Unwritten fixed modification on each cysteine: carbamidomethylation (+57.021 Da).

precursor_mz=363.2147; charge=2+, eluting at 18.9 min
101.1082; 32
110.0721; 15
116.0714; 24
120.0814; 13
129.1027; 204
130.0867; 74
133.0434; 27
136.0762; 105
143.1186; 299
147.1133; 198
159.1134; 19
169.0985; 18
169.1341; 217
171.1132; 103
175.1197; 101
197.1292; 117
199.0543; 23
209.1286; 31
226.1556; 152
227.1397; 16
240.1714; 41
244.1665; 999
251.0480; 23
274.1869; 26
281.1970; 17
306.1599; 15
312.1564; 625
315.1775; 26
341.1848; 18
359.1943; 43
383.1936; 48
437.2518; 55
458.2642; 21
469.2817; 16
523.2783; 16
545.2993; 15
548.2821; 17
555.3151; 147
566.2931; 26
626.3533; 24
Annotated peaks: 101.1082 is imm(K) | 129.1027 is y1-H2O+ | 130.0867 is y1-NH3+ | 143.1186 is a2+ | 147.1133 is y1+ | 169.0985 is int(AP) | 169.1341 is int(PV-CO) | 171.1132 is b2+ | 197.1292 is int(PV) | 226.1556 is y2-H2O+ | 227.1397 is y2-NH3+ | 240.1714 is a3+ | 244.1665 is y2+ | 312.1564 is int(PVD) | 341.1848 is y3-H2O+ | 359.1943 is y3+ | 383.1936 is int(APVD) | 458.2642 is y4+ | 555.3151 is y5+ | 626.3533 is y6+
Likeliest peptide: VAPVDPK
Probability: 0.99
Theoretical neutral mass: 724.4119 Da; Precursor error: +4.0 ppm; Explained intensity: 85%; Bond coverage: 6 of 6; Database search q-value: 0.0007; Observed mass: 724.415 Da; Order taken from the database: none

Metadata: Sample conditions: organism: Treponema sp. T19; material: cell pellet. Digestion was done with trypsin. Measured on Q Exactive.